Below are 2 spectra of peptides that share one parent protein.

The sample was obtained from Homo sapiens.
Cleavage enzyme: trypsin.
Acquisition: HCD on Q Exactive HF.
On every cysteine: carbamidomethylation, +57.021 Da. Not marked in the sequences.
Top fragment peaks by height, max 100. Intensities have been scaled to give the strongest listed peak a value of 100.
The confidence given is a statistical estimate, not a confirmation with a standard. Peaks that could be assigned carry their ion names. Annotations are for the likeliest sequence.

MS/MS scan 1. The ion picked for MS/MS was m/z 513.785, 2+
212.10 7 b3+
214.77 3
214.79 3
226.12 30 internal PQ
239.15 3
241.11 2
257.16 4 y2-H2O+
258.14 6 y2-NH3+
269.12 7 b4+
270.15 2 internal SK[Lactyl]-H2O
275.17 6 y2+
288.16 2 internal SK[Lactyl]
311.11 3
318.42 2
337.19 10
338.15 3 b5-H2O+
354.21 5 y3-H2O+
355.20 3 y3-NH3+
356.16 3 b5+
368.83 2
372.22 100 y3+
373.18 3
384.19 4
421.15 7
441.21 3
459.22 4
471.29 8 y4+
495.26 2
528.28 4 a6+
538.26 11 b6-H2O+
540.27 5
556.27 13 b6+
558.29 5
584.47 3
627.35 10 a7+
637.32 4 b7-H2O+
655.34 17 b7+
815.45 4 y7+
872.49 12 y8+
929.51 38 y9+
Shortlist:
- PGGGSK[Lactyl]VPQK (confidence 90%)

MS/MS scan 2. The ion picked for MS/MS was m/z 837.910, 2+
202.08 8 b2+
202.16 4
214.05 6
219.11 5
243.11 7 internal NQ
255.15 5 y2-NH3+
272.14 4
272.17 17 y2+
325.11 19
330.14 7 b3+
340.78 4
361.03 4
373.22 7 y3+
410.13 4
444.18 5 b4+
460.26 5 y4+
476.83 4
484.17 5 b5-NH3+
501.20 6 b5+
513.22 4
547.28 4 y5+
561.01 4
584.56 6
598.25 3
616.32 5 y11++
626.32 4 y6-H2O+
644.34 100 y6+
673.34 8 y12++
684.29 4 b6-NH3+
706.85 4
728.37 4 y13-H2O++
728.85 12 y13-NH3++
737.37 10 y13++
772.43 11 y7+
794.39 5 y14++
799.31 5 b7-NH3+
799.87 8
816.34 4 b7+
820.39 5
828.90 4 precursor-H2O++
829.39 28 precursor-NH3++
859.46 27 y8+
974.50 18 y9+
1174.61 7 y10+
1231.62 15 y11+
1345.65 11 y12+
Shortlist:
- SNQNGK[Lactyl]DSKPSSTPR (confidence 90%)

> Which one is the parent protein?
Nucleophosmin (NPM1, P06748).

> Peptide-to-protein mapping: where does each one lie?
PGGGSKVPQK (145-154), SNQNGKDSKPSSTPR (207-221).

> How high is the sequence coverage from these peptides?
25 of the 294 residues, or 9%.